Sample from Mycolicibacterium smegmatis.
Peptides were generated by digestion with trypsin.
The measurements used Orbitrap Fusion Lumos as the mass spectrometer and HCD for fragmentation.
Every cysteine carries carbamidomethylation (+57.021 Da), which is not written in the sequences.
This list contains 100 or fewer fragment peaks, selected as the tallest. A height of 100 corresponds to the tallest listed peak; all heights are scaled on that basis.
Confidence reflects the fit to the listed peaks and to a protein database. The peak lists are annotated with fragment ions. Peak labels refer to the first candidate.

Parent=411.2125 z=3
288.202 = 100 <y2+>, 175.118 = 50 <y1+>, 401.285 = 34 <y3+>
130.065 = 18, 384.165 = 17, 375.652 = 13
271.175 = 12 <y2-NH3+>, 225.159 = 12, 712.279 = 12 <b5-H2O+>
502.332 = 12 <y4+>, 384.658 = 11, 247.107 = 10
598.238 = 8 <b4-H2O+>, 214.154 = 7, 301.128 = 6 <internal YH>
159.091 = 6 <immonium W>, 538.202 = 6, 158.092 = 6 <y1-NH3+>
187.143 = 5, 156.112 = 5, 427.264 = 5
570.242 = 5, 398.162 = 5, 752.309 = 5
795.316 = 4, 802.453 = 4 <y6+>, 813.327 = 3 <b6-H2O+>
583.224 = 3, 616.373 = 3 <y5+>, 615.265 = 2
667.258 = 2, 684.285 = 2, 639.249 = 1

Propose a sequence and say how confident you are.
EYHWNTLLR, near certain

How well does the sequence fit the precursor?
The calculated m/z is 411.2121, so the error is +0.9 ppm.

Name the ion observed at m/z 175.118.
Ion: y1+. m/z: 175.118. Corresponds to the last residue (R), charge 1+.

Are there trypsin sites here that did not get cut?
No.